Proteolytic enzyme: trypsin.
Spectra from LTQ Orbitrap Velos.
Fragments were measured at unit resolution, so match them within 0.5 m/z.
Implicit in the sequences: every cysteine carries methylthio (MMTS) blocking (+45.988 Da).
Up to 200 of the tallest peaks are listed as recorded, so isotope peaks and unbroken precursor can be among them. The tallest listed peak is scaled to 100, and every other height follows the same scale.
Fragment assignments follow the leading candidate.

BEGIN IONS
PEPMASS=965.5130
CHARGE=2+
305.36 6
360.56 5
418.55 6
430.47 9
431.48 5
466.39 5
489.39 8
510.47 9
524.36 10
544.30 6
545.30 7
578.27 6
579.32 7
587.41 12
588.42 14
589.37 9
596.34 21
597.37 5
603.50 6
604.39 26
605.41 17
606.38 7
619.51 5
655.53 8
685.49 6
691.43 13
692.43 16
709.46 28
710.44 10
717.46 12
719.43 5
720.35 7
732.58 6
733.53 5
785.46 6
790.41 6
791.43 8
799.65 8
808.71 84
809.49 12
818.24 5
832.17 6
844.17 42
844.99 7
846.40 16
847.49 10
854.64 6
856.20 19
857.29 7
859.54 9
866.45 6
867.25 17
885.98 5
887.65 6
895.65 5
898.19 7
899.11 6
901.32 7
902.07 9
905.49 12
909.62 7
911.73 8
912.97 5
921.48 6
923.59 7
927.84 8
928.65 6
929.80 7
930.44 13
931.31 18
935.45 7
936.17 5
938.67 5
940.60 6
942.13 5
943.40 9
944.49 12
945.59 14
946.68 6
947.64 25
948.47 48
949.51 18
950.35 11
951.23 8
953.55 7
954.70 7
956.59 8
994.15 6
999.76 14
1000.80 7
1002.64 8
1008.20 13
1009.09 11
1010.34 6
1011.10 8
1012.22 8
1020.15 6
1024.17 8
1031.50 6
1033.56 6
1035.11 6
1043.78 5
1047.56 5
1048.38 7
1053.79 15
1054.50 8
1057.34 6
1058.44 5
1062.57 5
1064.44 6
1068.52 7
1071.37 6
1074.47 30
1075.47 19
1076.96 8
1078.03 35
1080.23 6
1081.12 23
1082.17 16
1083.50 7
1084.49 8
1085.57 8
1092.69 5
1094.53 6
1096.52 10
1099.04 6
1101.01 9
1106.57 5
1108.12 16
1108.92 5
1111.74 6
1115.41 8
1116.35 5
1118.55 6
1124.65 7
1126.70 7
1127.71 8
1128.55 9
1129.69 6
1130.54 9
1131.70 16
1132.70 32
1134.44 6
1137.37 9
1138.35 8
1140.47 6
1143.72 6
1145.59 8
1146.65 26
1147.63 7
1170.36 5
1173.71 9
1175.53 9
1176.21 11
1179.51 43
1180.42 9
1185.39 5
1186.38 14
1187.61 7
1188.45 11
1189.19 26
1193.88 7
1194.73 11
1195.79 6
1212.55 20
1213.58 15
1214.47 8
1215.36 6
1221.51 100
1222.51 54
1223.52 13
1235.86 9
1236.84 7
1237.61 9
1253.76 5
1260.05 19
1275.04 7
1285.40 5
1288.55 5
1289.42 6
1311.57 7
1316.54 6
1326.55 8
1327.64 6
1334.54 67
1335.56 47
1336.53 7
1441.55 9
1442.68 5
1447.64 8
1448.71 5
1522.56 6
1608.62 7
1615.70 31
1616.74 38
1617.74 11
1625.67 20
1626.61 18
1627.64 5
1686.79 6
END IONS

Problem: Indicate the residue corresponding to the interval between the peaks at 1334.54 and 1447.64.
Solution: They sit 113.10 apart, and that matches leucine or isoleucine (L/I) (residue mass 113.08).

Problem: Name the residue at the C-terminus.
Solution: Lysine, K.

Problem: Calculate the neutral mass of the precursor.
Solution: 1929.011 Da, from (m/z − 1.00728) × 2.

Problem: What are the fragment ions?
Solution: 1221.51 y(11) | 808.71 y(15)^2 | 1334.54 y(12) | 1222.51 y(11) 13C | 1335.56 y(12) 13C | 844.17 y(16)^2 | 1616.74 y(15) 13C | 1615.70 y(15) | 1074.47 y(10) | 709.46 b(7) | 604.39 y(6) | 596.34 b(6) | 1625.67 b(15) | 856.20 b(8) | 1075.47 y(10) 13C | 1626.61 b(15) 13C | 846.40 y(8) | 717.46 y(7) | 847.49 y(8) 13C | 710.44 b(7) 13C | 1441.55 b(13) | 943.40 y(9)-H2O | 1447.64 y(13) | 489.39 y(5) | 1326.55 b(12) | 1084.49 b(10) | 857.29 b(8) 13C | 1608.62 b(15)-NH3 | 578.27 b(6)-H2O | 1327.64 b(12) 13C | 1686.79 y(16) | 1442.68 b(13) 13C | 597.37 b(6) 13C | 1448.71 y(13) 13C

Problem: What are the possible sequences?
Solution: DQAPAIIFIDELDAIGTK
Posterior probability: 0.99

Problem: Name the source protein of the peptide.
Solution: AAA+ ATPase domain-containing protein (BEMITA_LOCUS1698, A0A9P0EZM2), residues 267 to 284.

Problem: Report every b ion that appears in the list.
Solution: b6, b7, b8, b10, b12, b13 and b15.

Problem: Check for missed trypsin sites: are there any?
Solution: No.